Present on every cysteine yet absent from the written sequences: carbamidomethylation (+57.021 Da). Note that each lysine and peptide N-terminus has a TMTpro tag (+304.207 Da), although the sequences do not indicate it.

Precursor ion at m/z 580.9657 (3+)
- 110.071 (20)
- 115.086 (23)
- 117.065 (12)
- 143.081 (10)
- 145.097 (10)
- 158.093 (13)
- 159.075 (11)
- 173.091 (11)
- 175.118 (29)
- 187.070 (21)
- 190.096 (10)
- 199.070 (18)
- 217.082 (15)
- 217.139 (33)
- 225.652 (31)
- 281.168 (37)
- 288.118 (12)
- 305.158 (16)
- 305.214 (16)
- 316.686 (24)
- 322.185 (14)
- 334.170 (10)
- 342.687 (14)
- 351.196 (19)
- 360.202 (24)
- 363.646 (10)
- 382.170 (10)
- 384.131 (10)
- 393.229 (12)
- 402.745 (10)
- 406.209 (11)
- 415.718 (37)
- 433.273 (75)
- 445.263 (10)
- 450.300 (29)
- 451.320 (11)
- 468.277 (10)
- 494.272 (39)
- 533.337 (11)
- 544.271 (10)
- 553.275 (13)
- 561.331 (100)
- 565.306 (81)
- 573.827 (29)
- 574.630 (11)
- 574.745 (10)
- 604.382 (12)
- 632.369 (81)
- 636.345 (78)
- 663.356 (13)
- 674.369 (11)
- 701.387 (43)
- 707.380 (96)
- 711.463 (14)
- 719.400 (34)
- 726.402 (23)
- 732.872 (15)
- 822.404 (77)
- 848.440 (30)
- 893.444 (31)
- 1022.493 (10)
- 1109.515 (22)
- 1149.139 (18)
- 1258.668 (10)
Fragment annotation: 175.118 y1+ +R | 322.185 y2+ +F | 494.272 y4+ +AT | 565.306 y5+ +A | 636.345 y6+ +A | 707.380 y7+ +A | 822.404 y8+ +D | 893.444 y9+ +A | 1022.493 y10+ +E | 1109.515 y11+ +S | 433.273 b1+ +Q | 561.331 b2+ +Q | 632.369 b3+ +A | 719.400 b4+ +S | 848.440 b5+ +E | 158.093 y1-NH3+ | 305.158 y2-NH3+ | 406.209 y3-NH3+ | 701.387 b4-H2O+ | 533.337 a2+ | 115.086 int. AA-CO | 143.081 int. AA | 145.097 int. AT-CO | 159.075 int. AS | 173.091 int. AT | 187.070 int. AD | 199.070 int. SE-H2O | 217.082 int. SE | 288.118 int. ASE | 305.214 tag ion
Putative IDs:
* QQASEADAAAATFR [99%]
Modified residues: only the fixed ones | Molecular formula: C67[13C]7H118N20[15N]2O26 | Monoisotopic mass: 1739.8763 Da | Backbone bonds with an ion: 12 of 13 | Protein: Galactose-1-phosphate uridylyltransferase (GALT, P07902) | Residues: 12-25 | Protein's organism: Homo sapiens | Measured neutral mass: 1739.875 Da | Order not shown by the fragments: A11-T12

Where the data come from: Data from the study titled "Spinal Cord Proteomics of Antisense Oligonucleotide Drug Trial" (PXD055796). The sample was taken from Homo sapiens. Sample details: run type: fraction series; material: spinal cord tissue; extract: high-pH reversed-phase peptide fraction; fraction: 43. The peptides result from digestion with trypsin. Spectra were recorded on Orbitrap Astral using HCD fragmentation.